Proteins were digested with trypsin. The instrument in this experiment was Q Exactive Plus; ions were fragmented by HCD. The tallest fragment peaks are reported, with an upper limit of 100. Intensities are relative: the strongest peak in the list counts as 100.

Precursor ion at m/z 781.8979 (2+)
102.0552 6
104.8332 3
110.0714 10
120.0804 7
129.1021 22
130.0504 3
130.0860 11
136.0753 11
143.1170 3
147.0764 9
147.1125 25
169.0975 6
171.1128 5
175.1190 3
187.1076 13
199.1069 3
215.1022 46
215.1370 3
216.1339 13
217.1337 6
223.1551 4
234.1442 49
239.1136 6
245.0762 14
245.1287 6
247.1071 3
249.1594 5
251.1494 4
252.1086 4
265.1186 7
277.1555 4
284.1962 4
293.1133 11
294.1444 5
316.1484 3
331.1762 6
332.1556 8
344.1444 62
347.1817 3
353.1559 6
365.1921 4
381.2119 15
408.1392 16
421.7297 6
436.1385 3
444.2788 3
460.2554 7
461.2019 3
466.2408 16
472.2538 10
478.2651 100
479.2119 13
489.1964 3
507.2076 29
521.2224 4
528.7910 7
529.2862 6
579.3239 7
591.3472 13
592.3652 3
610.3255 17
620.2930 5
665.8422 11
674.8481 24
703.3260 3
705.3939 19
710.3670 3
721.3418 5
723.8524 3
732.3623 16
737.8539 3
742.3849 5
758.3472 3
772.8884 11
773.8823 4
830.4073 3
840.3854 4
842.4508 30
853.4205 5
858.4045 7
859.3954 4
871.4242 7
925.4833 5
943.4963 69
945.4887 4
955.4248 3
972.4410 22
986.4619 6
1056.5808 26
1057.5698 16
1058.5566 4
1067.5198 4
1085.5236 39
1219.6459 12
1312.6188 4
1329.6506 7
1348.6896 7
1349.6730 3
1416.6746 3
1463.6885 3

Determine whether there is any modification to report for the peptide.
None to report.

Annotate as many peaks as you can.
y1 +K 147.11, y2 +S 234.14, y3 +F 381.21, y4 +P 478.27, y5 +L 591.35, y6 +N 705.39, y7 +H 842.45, y7++ 421.73, y8 +T 943.50, y8++ 472.25, y9 +I 1056.58, y9++ 528.79, y10 +Y 1219.65, y10++ 610.33, y11 +E 1348.69, y11++ 674.85, y12++ +D 732.36, b2 +VD 215.10, b3 +E 344.14, b4 +Y 507.21, b5 +I 620.29, b6 +T 721.34, b7 +H 858.40, b8 +N 972.44, b9 +L 1085.52, b11 +PF 1329.65, b12 +S 1416.67, y1-H2O 129.10, y1-NH3 130.09, y2-H2O 216.13, y4-H2O 460.26, y8-H2O 925.48, y11-H2O++ 665.84, y12-NH3++ 723.85, b4-H2O 489.20, b6-H2O 703.33, b7-H2O 840.39, b9-H2O 1067.52, b11-NH3 1312.62, a2 187.11, a3 316.15, a4 479.21, a7 830.41, prec-H2O++ 772.89, int(IT) 215.14, int(PF-CO) 217.13, int(TH) 239.11, int(DE) 245.08, int(PF) 245.13, int(YI-CO) 249.16, int(HN) 252.11, int(EY-CO) 265.12, int(YI) 277.16, int(EY) 293.11, int(THN) 353.16, int(HNL) 365.19, int(DEY) 408.14, int(ITHN) 466.24, int(DEYI) 521.22, imm(E) 102.06, imm(H) 110.07, imm(F) 120.08, imm(Y) 136.08

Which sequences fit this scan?
VDEYITHNLPFSK (confidence 99%)

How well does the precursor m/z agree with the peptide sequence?
+2.3 ppm, based on a calculated m/z of 781.8961.

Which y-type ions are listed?
y1, y2, y3, y4, y5, y6, y7, y8, y9, y10, y11 and y12.